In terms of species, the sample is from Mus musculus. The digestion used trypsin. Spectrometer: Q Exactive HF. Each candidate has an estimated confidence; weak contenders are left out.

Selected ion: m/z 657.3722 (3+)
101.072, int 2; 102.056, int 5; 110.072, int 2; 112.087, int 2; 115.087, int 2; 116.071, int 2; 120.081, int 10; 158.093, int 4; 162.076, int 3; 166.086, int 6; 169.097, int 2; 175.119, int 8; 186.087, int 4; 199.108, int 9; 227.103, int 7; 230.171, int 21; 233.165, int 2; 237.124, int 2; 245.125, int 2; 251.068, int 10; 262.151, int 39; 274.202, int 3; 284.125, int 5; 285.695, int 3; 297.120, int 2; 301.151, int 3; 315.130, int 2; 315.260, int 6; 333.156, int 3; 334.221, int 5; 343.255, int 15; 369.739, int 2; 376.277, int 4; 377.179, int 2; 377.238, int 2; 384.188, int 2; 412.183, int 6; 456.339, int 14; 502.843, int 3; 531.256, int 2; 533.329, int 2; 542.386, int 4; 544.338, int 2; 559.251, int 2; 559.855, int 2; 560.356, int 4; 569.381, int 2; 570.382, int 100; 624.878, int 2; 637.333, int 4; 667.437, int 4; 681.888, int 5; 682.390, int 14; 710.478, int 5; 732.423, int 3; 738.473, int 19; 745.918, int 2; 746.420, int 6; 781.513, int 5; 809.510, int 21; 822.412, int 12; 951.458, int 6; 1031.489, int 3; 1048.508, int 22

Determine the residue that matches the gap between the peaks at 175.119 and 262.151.
The peaks are 87.032 apart, matching serine (S) with residue mass 87.032.

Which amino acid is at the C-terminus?
It is arginine (R).

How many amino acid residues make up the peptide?
It contains 16 residues.

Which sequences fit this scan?
[+229.1629]-ILNPAAIPEGQFIDSR, 99%

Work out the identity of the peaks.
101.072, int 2 imm(Q); 102.056, int 5 imm(E); 110.072, int 2 n/a; 112.087, int 2 imm(R-NH3); 115.087, int 2 n/a; 116.071, int 2 n/a; 120.081, int 10 imm(F); 158.093, int 4 y1-NH3; 162.076, int 3 n/a; 166.086, int 6 n/a; 169.097, int 2 int PA; 175.119, int 8 y1; 186.087, int 4 int GQ; 199.108, int 9 int PE-CO; 227.103, int 7 int PE; 230.171, int 21 intact tag; 233.165, int 2 n/a; 237.124, int 2 y4-NH3^2; 245.125, int 2 y2-NH3; 251.068, int 10 n/a; 262.151, int 39 y2; 274.202, int 3 n/a; 284.125, int 5 int PEG; 285.695, int 3 n/a; 297.120, int 2 int EGQ-H2O; 301.151, int 3 n/a; 315.130, int 2 int EGQ; 315.260, int 6 a1; 333.156, int 3 int GQF; 334.221, int 5 n/a; 343.255, int 15 b1; 369.739, int 2 n/a; 376.277, int 4 n/a; 377.179, int 2 y3; 377.238, int 2 n/a; 384.188, int 2 n/a; 412.183, int 6 int PEGQ; 456.339, int 14 b2; 502.843, int 3 n/a; 531.256, int 2 n/a; 533.329, int 2 n/a; 542.386, int 4 a3; 544.338, int 2 n/a; 559.251, int 2 int PEGQF; 559.855, int 2 n/a; 560.356, int 4 n/a; 569.381, int 2 n/a; 570.382, int 100 b3; 624.878, int 2 n/a; 637.333, int 4 y5; 667.437, int 4 b4; 681.888, int 5 n/a; 682.390, int 14 n/a; 710.478, int 5 a5; 732.423, int 3 n/a; 738.473, int 19 b5; 745.918, int 2 n/a; 746.420, int 6 n/a; 781.513, int 5 a6; 809.510, int 21 b6; 822.412, int 12 y7; 951.458, int 6 y8; 1031.489, int 3 y9-NH3; 1048.508, int 22 y9